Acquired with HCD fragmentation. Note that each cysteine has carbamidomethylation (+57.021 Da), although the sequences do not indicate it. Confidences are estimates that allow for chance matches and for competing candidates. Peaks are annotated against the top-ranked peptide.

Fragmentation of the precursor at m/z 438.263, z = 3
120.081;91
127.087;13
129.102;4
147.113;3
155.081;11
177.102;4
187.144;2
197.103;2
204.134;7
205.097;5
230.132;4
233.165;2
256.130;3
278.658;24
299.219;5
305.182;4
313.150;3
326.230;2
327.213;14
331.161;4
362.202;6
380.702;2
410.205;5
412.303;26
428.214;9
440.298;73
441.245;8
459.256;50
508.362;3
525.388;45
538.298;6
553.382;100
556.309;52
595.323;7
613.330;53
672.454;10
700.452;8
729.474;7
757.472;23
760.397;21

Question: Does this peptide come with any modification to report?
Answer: No.

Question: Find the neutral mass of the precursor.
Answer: 1311.767 Da, where the mass equals 3 times (m/z − 1.00728).

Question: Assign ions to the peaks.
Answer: 147.113 = y1 +K, 204.134 = y2 +G, 305.182 = y3 +T, 362.202 = y4 +G, 459.256 = y5 +P, 230.132 = y5 2+, 556.309 = y6 +P, 278.658 = y6 2+, 613.330 = y7 +G, 760.397 = y8 +F, 380.702 = y8 2+, 327.213 = b3 +RGI, 440.298 = b4 +L, 553.382 = b5 +L, 700.452 = b6 +F, 757.472 = b7 +G, 129.102 = y1-H2O, 441.245 = y5-H2O, 538.298 = y6-H2O, 595.323 = y7-H2O, 197.103 = b2-NH3, 299.219 = a3, 412.303 = a4, 525.388 = a5, 672.454 = a6, 729.474 = a7, 127.087 = GP-CO internal, 155.081 = GP internal, 177.102 = FG-CO internal, 205.097 = FG internal, 256.130 = PGT internal, 313.150 = PGTG internal, 410.205 = PPGTG internal, 120.081 = F immonium

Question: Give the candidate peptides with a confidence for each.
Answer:
1. RGILLFGPPGTGK	99%